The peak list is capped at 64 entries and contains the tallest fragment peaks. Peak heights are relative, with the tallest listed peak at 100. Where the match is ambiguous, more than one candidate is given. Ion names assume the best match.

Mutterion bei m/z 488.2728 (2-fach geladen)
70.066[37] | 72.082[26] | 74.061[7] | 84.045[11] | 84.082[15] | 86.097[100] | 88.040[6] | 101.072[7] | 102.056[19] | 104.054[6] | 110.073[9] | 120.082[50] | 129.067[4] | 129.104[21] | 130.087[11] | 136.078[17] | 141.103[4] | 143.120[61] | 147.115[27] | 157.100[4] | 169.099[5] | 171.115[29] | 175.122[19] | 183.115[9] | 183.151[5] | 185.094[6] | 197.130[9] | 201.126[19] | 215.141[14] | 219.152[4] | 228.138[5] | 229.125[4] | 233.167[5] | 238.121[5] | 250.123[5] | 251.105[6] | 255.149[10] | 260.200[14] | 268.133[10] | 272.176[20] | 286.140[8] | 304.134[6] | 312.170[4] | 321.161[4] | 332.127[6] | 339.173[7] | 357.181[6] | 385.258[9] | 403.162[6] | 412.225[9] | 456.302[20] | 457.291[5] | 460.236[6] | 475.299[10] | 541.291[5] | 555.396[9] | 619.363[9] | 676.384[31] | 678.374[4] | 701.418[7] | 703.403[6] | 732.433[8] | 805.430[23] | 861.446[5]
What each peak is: 175.122 is y1+ +R, 272.176 is y2+ +P, 385.258 is y3+ +L, 456.302 is y4+ +A, 619.363 is y5+ +Y, 676.384 is y6+ +G, 805.430 is y7+ +E, 171.115 is b2+ +GL, 357.181 is b4+ +EG, 255.149 is y2-NH3+, 339.173 is b4-H2O+, 143.120 is a2+, 70.066 is imm(P), 84.045 is imm(E-H2O), 86.097 is imm(L/I), 102.056 is imm(E), 136.078 is imm(Y)
Assignment: GLEGYALPR
ID confidence: 99%
Formula: C44H70N12O13; Precursor mass error: +12.8 ppm; Explained intensity: 50%; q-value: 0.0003; Neutral mass: 974.531 Da; Residues whose order the peaks leave open: G1-L2

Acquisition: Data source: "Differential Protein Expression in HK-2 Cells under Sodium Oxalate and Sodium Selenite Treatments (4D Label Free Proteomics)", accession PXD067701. The sample originates from Homo sapiens. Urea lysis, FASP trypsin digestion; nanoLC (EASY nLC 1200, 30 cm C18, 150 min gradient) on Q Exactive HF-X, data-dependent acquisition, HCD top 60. Conditions of this sample: strain: HK-2; material: cells; treatment: sodium oxalate. Enzymatic digestion was performed using trypsin. Peptide fragmentation: HCD.